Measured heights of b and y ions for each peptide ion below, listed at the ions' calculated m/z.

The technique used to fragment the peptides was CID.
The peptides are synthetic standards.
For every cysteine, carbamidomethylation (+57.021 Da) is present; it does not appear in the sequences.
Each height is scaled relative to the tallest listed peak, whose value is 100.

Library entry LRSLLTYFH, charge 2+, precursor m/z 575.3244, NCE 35
• 270.19   2 (b2)
• 303.15   13 (y2)
• 357.22   1 (b3)
• 424.26   2 (b7 2+)
• 466.21   9 (y3)
• 470.31   5 (b4)
• 497.79   4 (b8 2+)
• 518.78   5 (y8 2+)
• 567.26   21 (y4)
• 583.39   7 (b5)
• 680.34   3 (y5)
• 684.44   12 (b6)
• 793.42   2 (y6)
• 847.50   38 (b7)
• 880.46   5 (y7)
• 994.57   100 (b8)

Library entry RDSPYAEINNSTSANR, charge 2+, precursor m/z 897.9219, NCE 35
• 272.14   35 (b2)
• 359.17   15 (b3)
• 360.20   8 (y3)
• 447.23   8 (y4)
• 456.22   8 (b4)
• 466.73   8 (b8 2+)
• 523.75   8 (b9 2+)
• 548.28   12 (y5)
• 553.27   4 (y10 2+)
• 588.78   8 (y11 2+)
• 619.28   23 (b5)
• 624.29   8 (b11 2+)
• 635.31   23 (y6)
• 674.81   8 (b12 2+)
• 690.32   23 (b6)
• 718.33   8 (b13 2+)
• 749.35   31 (y7)
• 810.87   8 (b15 2+)
• 819.36   81 (b7)
• 863.40   38 (y8)
• 932.45   46 (b8)
• 976.48   69 (y9)
• 1046.49   23 (b9)
• 1105.52   15 (y10)
• 1160.53   23 (b10)
• 1176.56   12 (y11)
• 1247.57   12 (b11)
• 1339.62   8 (y12)
• 1348.61   12 (b12)
• 1435.64   8 (b13)
• 1436.68   38 (y13)
• 1506.68   35 (b14)
• 1523.71   100 (y14)
• 1620.72   27 (b15)
• 1638.74   19 (y15)

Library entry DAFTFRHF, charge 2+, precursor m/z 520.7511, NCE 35
• 166.09   4 (y1)
• 187.07   6 (b2)
• 303.15   10 (y2)
• 334.14   10 (b3)
• 354.18   17 (y5 2+)
• 427.72   100 (y6 2+)
• 435.19   9 (b4)
• 438.21   46 (b7 2+)
• 459.25   16 (y3)
• 463.24   83 (y7 2+)
• 606.31   39 (y4)
• 707.36   66 (y5)
• 738.36   15 (b6)
• 854.43   11 (y6)
• 875.42   12 (b7)

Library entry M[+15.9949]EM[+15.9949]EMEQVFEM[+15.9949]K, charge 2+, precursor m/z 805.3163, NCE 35
• 277.09   5 (b2)
• 294.15   17 (y2)
• 423.19   30 (y3)
• 424.12   18 (b3)
• 529.24   6 (y8 2+)
• 553.16   17 (b4)
• 570.26   100 (y4)
• 667.28   13 (y10 2+)
• 669.33   30 (y5)
• 684.20   17 (b5)
• 797.39   53 (y6)
• 813.25   5 (b6)
• 926.43   40 (y7)
• 941.30   13 (b7)
• 1040.37   68 (b8)
• 1057.47   19 (y8)
• 1186.51   19 (y9)
• 1187.44   39 (b9)
• 1316.48   17 (b10)
• 1333.55   8 (y10)
• 1463.52   9 (b11)

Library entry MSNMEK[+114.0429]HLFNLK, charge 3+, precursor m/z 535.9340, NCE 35
• 219.08   4 (b2)
• 261.16   1 (y4 2+)
• 333.12   2 (b3)
• 374.24   2 (y3)
• 386.23   3 (y6 2+)
• 464.16   3 (b4)
• 486.70   8 (b7 2+)
• 507.30   13 (y7 2+)
• 521.31   8 (y4)
• 571.82   4 (y8 2+)
• 593.21   1 (b5)
• 616.78   1 (b9 2+)
• 634.39   5 (y5)
• 637.34   11 (y9 2+)
• 673.80   2 (b10 2+)
• 694.36   36 (y10 2+)
• 730.34   6 (b11 2+)
• 737.88   100 (y11 2+)
• 771.45   2 (y6)

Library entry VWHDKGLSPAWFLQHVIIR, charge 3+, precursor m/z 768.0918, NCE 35
• 250.68   3 (y4 2+)
• 269.62   3 (b4 2+)
• 286.15   11 (b2)
• 288.20   6 (y2)
• 319.21   6 (y5 2+)
• 333.67   6 (b5 2+)
• 362.18   6 (b6 2+)
• 383.24   9 (y6 2+)
• 401.29   14 (y3)
• 418.72   6 (b7 2+)
• 423.21   17 (b3)
• 439.78   9 (y7 2+)
• 462.24   6 (b8 2+)
• 500.36   29 (y4)
• 510.77   6 (b9 2+)
• 513.32   14 (y8 2+)
• 538.24   26 (b4)
• 546.29   17 (b10 2+)
• 606.36   31 (y9 2+)
• 637.41   71 (y5)
• 639.32   46 (b11 2+)
• 641.87   14 (y10 2+)
• 666.34   51 (b5)
• 690.40   57 (y11 2+)
• 712.86   60 (b12 2+)
• 723.36   54 (b6)
• 733.92   83 (y12 2+)
• 790.46   20 (y13 2+)
• 818.97   51 (y14 2+)
• 833.43   26 (b14 2+)
• 836.44   34 (b7)
• 878.56   63 (y7)
• 883.02   100 (y15 2+)
• 901.96   29 (b15 2+)
• 923.47   34 (b8)
• 940.53   71 (y16 2+)
• 951.49   60 (b16 2+)
• 1008.04   43 (b17 2+)
• 1009.06   83 (y17 2+)
• 1020.53   54 (b9)
• 1025.63   54 (y8)
• 1064.58   43 (b18 2+)
• 1091.56   20 (b10)
• 1102.10   9 (y18 2+)
• 1211.70   11 (y9)
• 1277.64   11 (b11)
• 1379.79   9 (y11)
• 1424.71   6 (b12)
• 1466.83   3 (y12)
• 1665.85   6 (b14)

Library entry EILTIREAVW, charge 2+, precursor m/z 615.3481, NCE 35
• 205.10   48 (y1)
• 243.13   8 (b2)
• 304.17   21 (y2)
• 330.68   1 (y5 2+)
• 356.22   4 (b3)
• 375.20   1 (y3)
• 428.25   2 (b7 2+)
• 437.74   2 (y7 2+)
• 457.27   8 (b4)
• 463.77   7 (b8 2+)
• 494.28   6 (y8 2+)
• 504.25   13 (y4)
• 513.30   38 (b9 2+)
• 550.83   2 (y9 2+)
• 570.35   4 (b5)
• 660.35   22 (y5)
• 726.45   6 (b6)
• 773.43   12 (y6)
• 855.49   3 (b7)
• 874.48   16 (y7)
• 926.53   31 (b8)
• 987.56   14 (y8)
• 1025.60   100 (b9)

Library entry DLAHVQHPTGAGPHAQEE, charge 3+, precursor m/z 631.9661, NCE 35
• 229.12   4 (b2)
• 277.10   6 (y2)
• 300.16   3 (b3)
• 401.20   9 (b7 2+)
• 405.16   5 (y3)
• 437.21   11 (b4)
• 449.73   2 (b8 2+)
• 476.20   7 (y4)
• 498.72   2 (y10 2+)
• 500.25   10 (b9 2+)
• 528.76   7 (b10 2+)
• 536.28   17 (b5)
• 547.25   100 (y11 2+)
• 564.28   8 (b11 2+)
• 592.79   6 (b12 2+)
• 613.26   5 (y5)
• 615.78   10 (y12 2+)
• 641.32   2 (b13 2+)
• 664.34   12 (b6)
• 679.81   5 (y13 2+)
• 710.31   43 (y6)
• 729.34   30 (y14 2+)
• 745.37   31 (b15 2+)
• 767.33   9 (y7)
• 797.87   34 (y15 2+)
• 801.40   71 (b7)
• 809.40   33 (b16 2+)
• 833.39   36 (y16 2+)
• 838.37   5 (y8)
• 873.92   9 (b17 2+)
• 889.93   8 (y17 2+)
• 895.39   18 (y9)
• 996.44   6 (y10)
• 1093.49   10 (y11)
• 1127.56   1 (b11)

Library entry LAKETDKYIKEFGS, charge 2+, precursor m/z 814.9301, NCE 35
• 310.14   2 (y3)
• 313.22   5 (b3)
• 393.72   3 (b7 2+)
• 422.22   14 (y7 2+)
• 439.18   4 (y4)
• 442.27   13 (b4)
• 475.25   2 (b8 2+)
• 486.26   3 (y8 2+)
• 531.80   3 (b9 2+)
• 543.31   6 (b5)
• 567.28   30 (y5)
• 594.30   11 (y10 2+)
• 595.84   11 (b10 2+)
• 658.34   40 (b6)
• 660.36   33 (b11 2+)
• 680.36   17 (y6)
• 722.87   17 (y12 2+)
• 733.90   100 (b12 2+)
• 758.39   17 (y13 2+)
• 762.41   37 (b13 2+)
• 786.44   23 (b7)
• 843.42   16 (y7)
• 949.50   11 (b8)
• 971.52   37 (y8)
• 1062.58   45 (b9)
• 1086.55   7 (y9)
• 1187.59   18 (y10)
• 1190.68   19 (b10)
• 1316.64   13 (y11)
• 1319.72   10 (b11)
• 1444.73   2 (y12)

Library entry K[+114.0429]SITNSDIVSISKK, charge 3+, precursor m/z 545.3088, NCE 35
• 165.59   4 (b2 2+)
• 181.62   1 (y3 2+)
• 222.13   1 (b3 2+)
• 238.17   2 (y4 2+)
• 272.66   9 (b4 2+)
• 275.21   6 (y2)
• 281.68   7 (y5 2+)
• 329.68   6 (b5 2+)
• 330.18   23 (b2)
• 331.22   34 (y6 2+)
• 362.24   14 (y3)
• 373.20   10 (b6 2+)
• 387.76   18 (y7 2+)
• 430.71   36 (b7 2+)
• 443.26   17 (b3)
• 445.27   14 (y8 2+)
• 475.32   23 (y4)
• 487.25   63 (b8 2+)
• 488.79   80 (y9 2+)
• 536.79   59 (b9 2+)
• 562.36   73 (y5)
• 580.30   8 (b10 2+)
• 596.33   30 (y11 2+)
• 636.84   6 (b11 2+)
• 652.87   100 (y12 2+)
• 658.35   19 (b5)
• 661.42   81 (y6)
• 680.36   16 (b12 2+)
• 696.39   84 (y13 2+)
• 744.41   11 (b13 2+)
• 745.38   19 (b6)
• 774.51   24 (y7)
• 860.41   49 (b7)
• 889.54   9 (y8)
• 973.49   21 (b8)
• 976.57   2 (y9)
• 1159.60   2 (b10)

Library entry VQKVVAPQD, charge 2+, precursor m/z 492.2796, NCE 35
• 228.13   18 (b2)
• 262.10   4 (y2)
• 356.23   5 (b3)
• 359.16   96 (y3)
• 361.73   4 (b7 2+)
• 425.76   53 (b8 2+)
• 430.19   100 (y4)
• 442.75   8 (y8 2+)
• 455.30   14 (b4)
• 529.26   5 (y5)
• 554.37   97 (b5)
• 625.40   87 (b6)
• 628.33   13 (y6)
• 722.46   3 (b7)
• 756.43   51 (y7)
• 850.51   1 (b8)
• 884.48   2 (y8)